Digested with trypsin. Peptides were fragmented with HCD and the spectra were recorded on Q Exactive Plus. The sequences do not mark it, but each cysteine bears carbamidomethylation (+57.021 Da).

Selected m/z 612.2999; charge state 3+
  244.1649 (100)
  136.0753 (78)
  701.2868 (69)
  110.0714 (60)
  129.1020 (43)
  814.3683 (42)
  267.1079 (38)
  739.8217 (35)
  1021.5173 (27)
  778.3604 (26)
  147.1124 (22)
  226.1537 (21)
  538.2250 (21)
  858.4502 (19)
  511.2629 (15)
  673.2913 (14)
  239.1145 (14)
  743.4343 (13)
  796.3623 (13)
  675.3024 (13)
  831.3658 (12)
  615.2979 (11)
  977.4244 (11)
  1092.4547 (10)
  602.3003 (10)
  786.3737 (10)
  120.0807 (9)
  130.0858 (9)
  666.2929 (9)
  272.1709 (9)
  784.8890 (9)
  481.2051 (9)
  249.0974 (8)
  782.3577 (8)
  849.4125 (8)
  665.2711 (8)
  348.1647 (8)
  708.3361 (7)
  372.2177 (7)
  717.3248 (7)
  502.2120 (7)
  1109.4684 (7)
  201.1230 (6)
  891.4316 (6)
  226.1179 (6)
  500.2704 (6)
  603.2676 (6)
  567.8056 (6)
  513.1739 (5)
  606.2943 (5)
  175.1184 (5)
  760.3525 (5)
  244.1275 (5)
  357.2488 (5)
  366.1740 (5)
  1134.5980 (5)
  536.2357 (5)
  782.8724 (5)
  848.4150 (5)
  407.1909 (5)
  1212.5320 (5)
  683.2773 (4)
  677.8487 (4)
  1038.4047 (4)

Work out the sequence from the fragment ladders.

Precursor: m/z 612.2999; charge: 3+; neutral mass: 1833.878 Da.

y series, C-terminal residue first, counted from water plus a proton (19.018):
y1 147.1124: +128.0946 = K
y2 244.1649: +97.0525 = P
y3 357.2488: +113.0839 = L/I
y? 743.4343: +386.1855 = an unassigned stretch
y? 858.4502: +115.0159 = D
y? 1021.5173: +163.0671 = Y
y? 1134.5980: +113.0807 = L/I
The gap from the last y ion to the whole peptide (MH+) is 700.29, which corresponds to an unassigned stretch

For the b series, read from the N-terminus and start from a proton (1.007):
b2 267.1079: +266.1006 = a mass that would fit E + H
b3 366.1740: +99.0661 = V
b4 481.2051: +115.0311 = D
b5 538.2250: +57.0199 = G
b6 701.2868: +163.0618 = Y
b7 814.3683: +113.0815 = L/I
b8 977.4244: +163.0561 = Y
b9 1092.4547: +115.0303 = D

From these steps alone: (266.1006 Da)VDGYLYD(386.1855 Da)LPK. L is written for L/I.

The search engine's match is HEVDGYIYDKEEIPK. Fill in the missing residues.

Gap 266.1006 -> HE (266.102)
Gap 386.1855 -> KEE (386.180)
The peptide's calculated mass is 1833.878 Da.

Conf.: 0.99
Peak identities:
* 110.0714 = imm(H)
* 129.1020 = y1-18
* 130.0858 = y1-17
* 136.0753 = imm(Y)
* 147.1124 = y1
* 226.1537 = y2-18
* 239.1145 = a2
* 244.1275 = internal DK
* 244.1649 = y2
* 249.0974 = b2-18
* 267.1079 = b2
* 348.1647 = b3-18
* 357.2488 = y3
* 366.1740 = b3
* 372.2177 = y6^2
* 407.1909 = internal YDK
* 481.2051 = b4
* 500.2704 = internal KEEI
* 502.2120 = internal DKEE
* 511.2629 = y8^2
* 536.2357 = internal YDKE
* 538.2250 = b5
* 567.8056 = y9^2
* 606.2943 = precursor-18^3
* 666.2929 = b11-18^2
* 673.2913 = a6
* 675.3024 = b11^2
* 677.8487 = y11^2
* 683.2773 = b6-18
* 701.2868 = b6
* 739.8217 = b12^2
* 743.4343 = y6
* 784.8890 = y13^2
* 786.3737 = a7
* 796.3623 = b13^2
* 814.3683 = b7
* 849.4125 = y14^2
* 858.4502 = y7
* 977.4244 = b8
* 1021.5173 = y8
* 1092.4547 = b9
* 1134.5980 = y9